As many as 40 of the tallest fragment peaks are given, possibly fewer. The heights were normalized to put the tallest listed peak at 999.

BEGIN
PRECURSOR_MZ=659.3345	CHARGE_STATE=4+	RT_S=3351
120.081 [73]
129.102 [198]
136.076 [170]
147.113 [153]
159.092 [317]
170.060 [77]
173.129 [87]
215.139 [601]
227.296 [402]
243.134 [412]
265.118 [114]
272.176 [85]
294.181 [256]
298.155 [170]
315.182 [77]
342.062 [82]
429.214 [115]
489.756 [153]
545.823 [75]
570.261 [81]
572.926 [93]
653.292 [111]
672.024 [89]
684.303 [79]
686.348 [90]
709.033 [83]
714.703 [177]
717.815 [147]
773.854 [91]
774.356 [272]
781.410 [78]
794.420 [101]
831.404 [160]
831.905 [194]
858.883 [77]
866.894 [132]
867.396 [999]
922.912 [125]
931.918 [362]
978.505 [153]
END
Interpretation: EYSIEEIEAGRIPNPHLGPVEER (tentative, 50%) or KWIYHLTEGSTDLRTEGRPDMK as its M+1 isotope (speculative, 10%)
Another sequence also explains some of the peaks.
Observed mass: 2633.309 Da
Annotated peaks (best match): 714.703 -> y19^3, 136.076 -> imm. Y, 265.118 -> a2, 686.348 -> y6, 781.410 -> y21^3

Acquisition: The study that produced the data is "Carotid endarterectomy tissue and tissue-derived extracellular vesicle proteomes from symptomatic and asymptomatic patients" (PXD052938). The analysed material came from Homo sapiens. The proteins underwent trypsin digestion. Tandem mass spectra were obtained on Orbitrap Exploris 480 by means of HCD fragmentation.